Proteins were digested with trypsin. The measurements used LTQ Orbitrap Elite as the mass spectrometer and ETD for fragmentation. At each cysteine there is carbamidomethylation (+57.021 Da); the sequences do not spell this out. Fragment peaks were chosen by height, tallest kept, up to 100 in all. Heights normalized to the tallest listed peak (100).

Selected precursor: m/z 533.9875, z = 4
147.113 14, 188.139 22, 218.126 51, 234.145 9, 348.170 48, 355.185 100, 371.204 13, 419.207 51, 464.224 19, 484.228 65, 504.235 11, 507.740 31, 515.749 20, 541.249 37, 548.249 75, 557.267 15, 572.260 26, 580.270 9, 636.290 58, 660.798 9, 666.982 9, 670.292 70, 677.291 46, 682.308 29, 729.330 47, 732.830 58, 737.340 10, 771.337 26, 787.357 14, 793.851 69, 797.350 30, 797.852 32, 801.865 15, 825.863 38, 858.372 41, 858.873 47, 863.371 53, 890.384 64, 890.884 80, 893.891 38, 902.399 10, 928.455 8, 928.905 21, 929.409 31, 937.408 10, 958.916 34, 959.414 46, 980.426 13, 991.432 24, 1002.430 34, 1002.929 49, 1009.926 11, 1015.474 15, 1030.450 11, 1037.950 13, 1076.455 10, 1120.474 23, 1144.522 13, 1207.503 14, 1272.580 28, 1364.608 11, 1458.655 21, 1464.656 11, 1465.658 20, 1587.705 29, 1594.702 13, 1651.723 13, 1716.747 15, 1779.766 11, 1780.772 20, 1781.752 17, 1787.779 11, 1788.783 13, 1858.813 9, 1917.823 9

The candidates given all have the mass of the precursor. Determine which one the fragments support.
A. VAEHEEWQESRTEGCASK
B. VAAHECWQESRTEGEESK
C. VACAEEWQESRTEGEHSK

Answer C: VACAEEWQESRTEGEHSK.

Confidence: firm
Explained peaks: [(147.113, "y1"), (234.145, "y2"), (371.204, "y3"), (557.267, "y5"), (787.357, "y7"), (218.126, "z2"), (355.185, "z3"), (484.228, "z4"), (541.249, "z5"), (670.292, "z6"), (771.337, "z7"), (464.224, "z8(2+)"), (507.740, "z9(2+)"), (572.260, "z10(2+)"), (636.290, "z11(2+)"), (729.330, "z12(2+)"), (793.851, "z13(2+)"), (858.372, "z14(2+)"), (893.891, "z15(2+)"), (188.139, "c2"), (348.170, "c3"), (419.207, "c4"), (548.249, "c5"), (677.291, "c6"), (863.371, "c7"), (991.432, "c8"), (1120.474, "c9"), (1207.503, "c10"), (682.308, "c11(2+)"), (1464.656, "c12"), (732.830, "c12(2+)"), (797.350, "c13(2+)"), (825.863, "c14(2+)"), (1779.766, "c15"), (890.384, "c15(2+)"), (958.916, "c16(2+)"), (1002.430, "c17(2+)"), (1015.474, "z9+1"), (1144.522, "z10+1"), (1272.580, "z11+1"), (1458.655, "z12+1"), (1587.705, "z13+1"), (1716.747, "z14+1"), (1787.779, "z15+1"), (797.852, "c13(2+)+i"), (858.873, "z14(2+)+i"), (890.884, "c15(2+)+i"), (959.414, "c16(2+)+i"), (1002.929, "c17(2+)+i"), (1465.658, "c12+i"), (1780.772, "c15+i"), (1788.783, "z15+1+i")]